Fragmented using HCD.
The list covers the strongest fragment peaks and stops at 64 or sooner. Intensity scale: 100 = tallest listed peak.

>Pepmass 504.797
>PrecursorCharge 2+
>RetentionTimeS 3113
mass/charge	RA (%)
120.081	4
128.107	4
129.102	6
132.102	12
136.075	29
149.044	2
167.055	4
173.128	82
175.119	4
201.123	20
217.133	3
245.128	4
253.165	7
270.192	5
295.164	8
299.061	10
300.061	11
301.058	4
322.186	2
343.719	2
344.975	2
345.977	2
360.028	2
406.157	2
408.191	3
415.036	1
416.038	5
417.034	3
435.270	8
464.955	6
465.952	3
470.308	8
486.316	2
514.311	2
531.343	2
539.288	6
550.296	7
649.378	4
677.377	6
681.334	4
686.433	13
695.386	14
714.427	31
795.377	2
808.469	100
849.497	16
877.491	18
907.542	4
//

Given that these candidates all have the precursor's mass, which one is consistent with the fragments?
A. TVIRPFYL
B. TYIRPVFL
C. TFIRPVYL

TVIRPFYL, candidate A.

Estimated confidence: high, 99%
Fragment assignments:
y6+: 808.469
a2+: 173.128
b6+: 714.427
immonium Y: 136.075
b2+: 201.123
b7+: 877.491
a7+: 849.497
y5+: 695.386
a6+: 686.433
y1+: 132.102
b4+: 470.308
y2+: 295.164
y4+: 539.288
int(IR): 270.192
int(PF): 245.128
y7+: 907.542
immonium F: 120.081
int(PF-CO): 217.133
int(PFY): 408.191
int(IRPF): 514.311